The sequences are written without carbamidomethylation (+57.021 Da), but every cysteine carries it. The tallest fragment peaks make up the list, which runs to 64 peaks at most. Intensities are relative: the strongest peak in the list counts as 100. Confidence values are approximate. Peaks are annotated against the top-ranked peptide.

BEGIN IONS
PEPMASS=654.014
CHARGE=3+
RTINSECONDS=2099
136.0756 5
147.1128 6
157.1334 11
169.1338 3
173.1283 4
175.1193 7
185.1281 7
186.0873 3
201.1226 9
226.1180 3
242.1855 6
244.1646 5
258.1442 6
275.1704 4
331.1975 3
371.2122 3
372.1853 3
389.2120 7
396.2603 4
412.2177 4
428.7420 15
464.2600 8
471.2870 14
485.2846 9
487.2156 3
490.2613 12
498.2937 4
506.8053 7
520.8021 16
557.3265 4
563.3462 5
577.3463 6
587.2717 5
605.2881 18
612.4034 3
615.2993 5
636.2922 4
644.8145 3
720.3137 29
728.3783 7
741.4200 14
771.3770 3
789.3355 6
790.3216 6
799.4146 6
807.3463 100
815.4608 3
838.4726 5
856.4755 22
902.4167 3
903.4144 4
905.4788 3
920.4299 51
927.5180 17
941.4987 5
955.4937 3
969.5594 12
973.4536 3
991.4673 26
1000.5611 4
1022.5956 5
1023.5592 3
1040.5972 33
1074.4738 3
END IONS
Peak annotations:
147.11 y_1 +K
275.17 y_2 +Q
389.21 y_3 +N
490.26 y_4 +T
605.29 y_5 +D
720.31 y_6 +D
807.35 y_7 +S
920.43 y_8 +L
991.47 y_9 +A
242.19 b_2 +IK
612.40 b_5 +KLE
856.48 b_7 +ED
428.74 b_7++
969.56 b_8 +I
485.28 b_8++
1040.60 b_9 +A
520.80 b_9++
577.35 b_10++ +L
258.14 y_2-NH3
372.19 y_3-NH3
587.27 y_5-H2O
789.34 y_7-H2O
790.32 y_7-NH3
902.42 y_8-H2O
973.45 y_9-H2O
838.47 b_7-H2O
1022.60 b_9-H2O
157.13 internal IA-CO
173.13 internal LS-CO
185.13 internal IA
201.12 internal LS
First choice: IKKLEEDIALSDDTNQK 0.99
Modifications: none
Calculated mass: 1959.0161 Da
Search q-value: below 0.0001
Stretches of unproven order: I1-K2, K3-E5, E6-D7

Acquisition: The analysed material came from Nasonia vitripennis. Protease for the digest: trypsin. The mass spectrometer was Q Exactive HF.